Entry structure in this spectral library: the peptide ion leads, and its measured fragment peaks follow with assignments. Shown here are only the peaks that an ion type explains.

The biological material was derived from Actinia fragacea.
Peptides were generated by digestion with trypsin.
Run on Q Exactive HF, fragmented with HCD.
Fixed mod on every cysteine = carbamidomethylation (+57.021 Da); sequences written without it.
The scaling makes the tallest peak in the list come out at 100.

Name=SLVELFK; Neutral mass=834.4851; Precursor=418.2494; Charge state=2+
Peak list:
120.081,10% [immonium F]
129.102,12% [y1-H2O]
130.086,12% [y1-NH3]
147.112,13% [y1]
173.128,100% [a2]
201.123,28% [b2]
229.117,18% [int(VE)]
243.134,5% [int(EL)]
294.180,20% [y2]
342.201,14% [int(LVE)]
407.263,9% [y3]
518.295,6% [y4-H2O]
536.303,14% [y4]
635.374,45% [y5]
Confidence: secure

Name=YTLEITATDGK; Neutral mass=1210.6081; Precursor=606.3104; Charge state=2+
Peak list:
102.055,17% [immonium E]
129.102,71% [y1-H2O]
130.086,39% [y1-NH3]
136.075,100% [immonium Y]
147.112,64% [y1]
187.143,21% [int(TL-CO)]
197.127,26% [int(TL-H2O)]
204.133,30% [y2]
215.138,29% [int(TL)]
237.122,78% [a2]
243.133,39% [int(LE)]
247.107,44% [b2-H2O]
265.117,37% [b2]
319.159,28% [y3]
344.179,15% [int(TLE)]
360.189,26% [b3-H2O]
420.206,26% [y4]
491.243,24% [y5]
592.290,64% [y6]
705.374,55% [y7]
834.415,56% [y8]
947.497,59% [y9]
Confidence: secure